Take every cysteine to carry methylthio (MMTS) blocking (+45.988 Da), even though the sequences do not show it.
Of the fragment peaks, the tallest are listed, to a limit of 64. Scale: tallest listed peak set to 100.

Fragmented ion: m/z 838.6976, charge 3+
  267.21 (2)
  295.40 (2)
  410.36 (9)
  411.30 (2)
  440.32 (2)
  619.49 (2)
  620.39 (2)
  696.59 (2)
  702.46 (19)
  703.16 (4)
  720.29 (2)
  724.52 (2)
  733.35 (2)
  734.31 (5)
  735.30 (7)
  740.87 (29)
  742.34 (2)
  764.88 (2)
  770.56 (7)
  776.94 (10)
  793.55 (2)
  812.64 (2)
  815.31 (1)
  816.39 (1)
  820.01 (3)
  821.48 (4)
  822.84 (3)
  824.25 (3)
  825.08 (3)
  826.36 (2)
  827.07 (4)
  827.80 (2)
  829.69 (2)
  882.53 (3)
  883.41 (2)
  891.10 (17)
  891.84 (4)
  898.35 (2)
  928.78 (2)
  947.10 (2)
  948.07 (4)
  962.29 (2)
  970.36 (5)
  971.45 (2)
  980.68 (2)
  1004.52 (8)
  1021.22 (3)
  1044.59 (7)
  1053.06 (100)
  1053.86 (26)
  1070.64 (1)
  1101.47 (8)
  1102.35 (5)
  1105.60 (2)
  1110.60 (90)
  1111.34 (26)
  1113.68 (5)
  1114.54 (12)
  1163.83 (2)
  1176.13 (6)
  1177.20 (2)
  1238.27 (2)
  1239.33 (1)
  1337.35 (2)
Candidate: YMDPNLDLSQVHMSYTEDNNK
Conf.: 99%
Other candidates: -
Chemical formula: C106H160N28O39S2
Explained intensity: 61%
Peak labels:
b3: 410.36
b3 M+1: 411.30
y18^3 or y6-18: 702.46
y12^2: 733.35
b6: 734.31
y19^3: 740.87
y13^2: 776.94
y15^2: 891.10
b8: 962.29
y8: 970.36
y8 M+1: 971.45
y18^2: 1053.06
y9: 1101.47
y9 M+1: 1102.35
y19^2: 1110.60

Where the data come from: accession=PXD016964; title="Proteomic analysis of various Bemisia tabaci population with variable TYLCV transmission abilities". The material is from Bemisia tabaci. Recorded for this sample: material: whole adult insects; medium: cotton seedlings. Peptides were produced with trypsin as the protease. Data were collected on LTQ Orbitrap Velos. Expect fragment mass errors of up to 0.5 m/z.